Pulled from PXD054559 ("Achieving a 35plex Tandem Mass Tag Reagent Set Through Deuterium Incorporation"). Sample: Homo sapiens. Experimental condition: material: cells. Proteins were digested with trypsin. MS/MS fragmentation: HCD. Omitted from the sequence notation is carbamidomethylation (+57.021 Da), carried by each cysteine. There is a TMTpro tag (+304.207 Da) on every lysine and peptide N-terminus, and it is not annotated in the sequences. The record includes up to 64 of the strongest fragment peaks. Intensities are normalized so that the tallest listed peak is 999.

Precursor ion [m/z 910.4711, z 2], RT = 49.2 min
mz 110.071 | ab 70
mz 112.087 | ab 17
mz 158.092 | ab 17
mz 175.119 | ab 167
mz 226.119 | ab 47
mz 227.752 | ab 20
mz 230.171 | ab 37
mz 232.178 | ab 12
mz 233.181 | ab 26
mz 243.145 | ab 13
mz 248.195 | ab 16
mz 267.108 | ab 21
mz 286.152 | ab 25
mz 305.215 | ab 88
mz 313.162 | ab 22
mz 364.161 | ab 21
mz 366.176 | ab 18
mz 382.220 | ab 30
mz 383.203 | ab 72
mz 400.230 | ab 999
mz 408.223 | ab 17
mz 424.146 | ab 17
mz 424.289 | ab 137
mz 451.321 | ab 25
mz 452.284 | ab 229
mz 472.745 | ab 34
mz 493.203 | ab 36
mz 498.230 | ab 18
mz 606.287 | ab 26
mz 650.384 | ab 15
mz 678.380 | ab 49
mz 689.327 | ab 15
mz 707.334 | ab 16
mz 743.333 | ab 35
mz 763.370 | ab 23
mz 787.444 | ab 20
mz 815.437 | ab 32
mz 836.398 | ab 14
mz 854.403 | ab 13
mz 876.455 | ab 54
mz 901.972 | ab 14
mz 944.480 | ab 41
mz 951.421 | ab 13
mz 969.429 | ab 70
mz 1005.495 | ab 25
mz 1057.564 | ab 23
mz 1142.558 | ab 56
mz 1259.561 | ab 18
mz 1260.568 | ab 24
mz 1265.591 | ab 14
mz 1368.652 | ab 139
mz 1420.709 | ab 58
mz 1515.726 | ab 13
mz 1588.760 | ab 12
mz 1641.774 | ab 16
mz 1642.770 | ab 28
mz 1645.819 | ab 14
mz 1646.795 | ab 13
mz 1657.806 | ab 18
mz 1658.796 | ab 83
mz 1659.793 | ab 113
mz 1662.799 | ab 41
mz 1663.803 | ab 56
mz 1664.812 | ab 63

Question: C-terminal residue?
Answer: It is arginine (R).

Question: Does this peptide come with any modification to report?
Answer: None to report.

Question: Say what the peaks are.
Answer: 175.119 = y1, 400.230 = y3, 763.370 = y6, 876.455 = y7, 1005.495 = y8, 1142.558 = y9, 1368.652 = y11, 452.284 = b1, 678.380 = b3, 815.437 = b4, 944.480 = b5, 1057.564 = b6, 1420.709 = b9, 1645.819 = b11, 158.092 = y1-NH3, 286.152 = y2-NH3, 382.220 = y3-H2O, 383.203 = y3-NH3, 498.230 = y4-NH3, 424.289 = a1, 650.384 = a3, 787.444 = a4, 226.119 = internal-PQ, 267.108 = internal-EH, 364.161 = internal-PEH, 493.203 = internal-PEHE, 606.287 = internal-PEHEL, 707.334 = internal-PEHELT, 110.071 = H immonium, 112.087 = R-NH3 immonium, 305.215 = tag ion

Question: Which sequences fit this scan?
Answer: FPEHELTFDPQR (confidence 0.99)

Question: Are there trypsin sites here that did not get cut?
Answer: Missed cleavages: none.

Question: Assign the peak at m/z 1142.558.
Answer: The m/z 1142.558 peak is y9, meaning the last 9 residues (HELTFDPQR), charge 1+.